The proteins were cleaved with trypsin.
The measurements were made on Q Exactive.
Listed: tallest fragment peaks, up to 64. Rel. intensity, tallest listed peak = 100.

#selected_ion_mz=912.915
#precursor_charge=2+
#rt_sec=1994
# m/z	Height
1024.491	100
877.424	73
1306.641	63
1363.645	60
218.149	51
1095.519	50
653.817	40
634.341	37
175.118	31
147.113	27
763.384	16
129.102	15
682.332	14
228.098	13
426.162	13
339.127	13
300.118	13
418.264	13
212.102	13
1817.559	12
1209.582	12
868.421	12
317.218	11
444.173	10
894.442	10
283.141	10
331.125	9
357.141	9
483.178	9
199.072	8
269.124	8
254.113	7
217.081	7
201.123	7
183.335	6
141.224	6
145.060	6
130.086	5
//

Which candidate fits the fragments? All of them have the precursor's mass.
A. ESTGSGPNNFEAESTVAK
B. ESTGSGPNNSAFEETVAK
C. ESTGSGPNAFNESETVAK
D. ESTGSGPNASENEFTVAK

The answer is C. Ion types: b and y; matched: 12 for A, 12 for B, 15 for C and 12 for D.

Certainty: 0.99
Peak annotations:
147.113 y1
218.149 y2
317.218 y3
418.264 y4
634.341 y6
763.384 y7
877.424 y8
1024.491 y9
1095.519 y10
1209.582 y11
1306.641 y12
653.817 y12 2+
1363.645 y13
682.332 y13 2+
217.081 b2
129.102 y1-H2O
130.086 y1-NH3
201.123 y2-NH3
199.072 b2-H2O
300.118 b3-H2O
357.141 b4-H2O
444.173 b5-H2O
145.060 internal GS
212.102 internal PN
269.124 internal GPN
283.141 internal PNA
331.125 internal NES